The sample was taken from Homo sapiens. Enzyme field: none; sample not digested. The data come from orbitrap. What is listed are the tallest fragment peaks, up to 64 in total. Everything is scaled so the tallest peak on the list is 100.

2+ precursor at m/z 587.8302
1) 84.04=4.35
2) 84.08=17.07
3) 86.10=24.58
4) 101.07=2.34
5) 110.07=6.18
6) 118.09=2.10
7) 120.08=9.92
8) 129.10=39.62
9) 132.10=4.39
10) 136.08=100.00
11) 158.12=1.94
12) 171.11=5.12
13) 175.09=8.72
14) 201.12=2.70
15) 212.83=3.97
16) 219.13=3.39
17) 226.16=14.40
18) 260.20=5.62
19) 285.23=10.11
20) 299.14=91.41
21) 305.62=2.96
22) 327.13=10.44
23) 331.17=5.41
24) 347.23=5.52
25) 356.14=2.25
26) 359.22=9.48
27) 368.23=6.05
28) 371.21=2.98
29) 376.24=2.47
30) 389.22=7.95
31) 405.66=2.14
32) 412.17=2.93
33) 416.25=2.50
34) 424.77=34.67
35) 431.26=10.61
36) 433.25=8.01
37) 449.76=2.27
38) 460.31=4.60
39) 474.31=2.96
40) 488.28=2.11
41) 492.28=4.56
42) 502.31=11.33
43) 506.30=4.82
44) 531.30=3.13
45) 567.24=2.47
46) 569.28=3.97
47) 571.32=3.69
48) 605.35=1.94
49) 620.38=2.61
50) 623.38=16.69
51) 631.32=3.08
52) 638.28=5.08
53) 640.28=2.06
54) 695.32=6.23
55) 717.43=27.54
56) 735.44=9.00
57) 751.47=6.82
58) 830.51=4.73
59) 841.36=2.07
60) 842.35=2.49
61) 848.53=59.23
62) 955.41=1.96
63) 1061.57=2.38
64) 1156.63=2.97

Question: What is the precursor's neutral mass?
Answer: With 1.00728 as the proton mass, (m/z − 1.00728) × 2 = 1173.646 Da.

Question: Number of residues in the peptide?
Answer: Number of residues: 9.

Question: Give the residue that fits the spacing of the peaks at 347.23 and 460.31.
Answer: Taking the difference yields 113.08, in agreement with leucine or isoleucine (L/I), residue mass 113.08.

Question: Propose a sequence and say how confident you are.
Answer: YYPKYLSKI - 0.99

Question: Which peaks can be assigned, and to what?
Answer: 136.08 -> Y immonium, 299.14 -> a2, 848.53 -> y7, 424.77 -> y7^2+, 717.43 -> int. PKYLSK, 86.10 -> L/I immonium, 84.08 -> K-17 immonium, 623.38 -> y5, 226.16 -> int. PK, 502.31 -> int. PKYL, 327.13 -> b2, 389.22 -> int. YPK, 751.47 -> y6, 260.20 -> y2, 347.23 -> y3, 506.30 -> y8^2+, 830.51 -> y7-18, 460.31 -> y4, 492.28 -> int. KYLS, 132.10 -> y1, 201.12 -> int. LS, 416.25 -> y7-17^2+, 376.24 -> y6^2+

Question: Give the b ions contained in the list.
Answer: b2.

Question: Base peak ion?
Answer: The peak at m/z 136.08 is Y immonium: the immonium ion of tyrosine.

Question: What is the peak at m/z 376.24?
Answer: m/z 376.24, ion y6^2+, the last 6 residues (KYLSKI), charge 2+.

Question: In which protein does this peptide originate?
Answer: Motile sperm domain-containing protein 2 (MOSPD2, Q8NHP6), residues 174 to 182.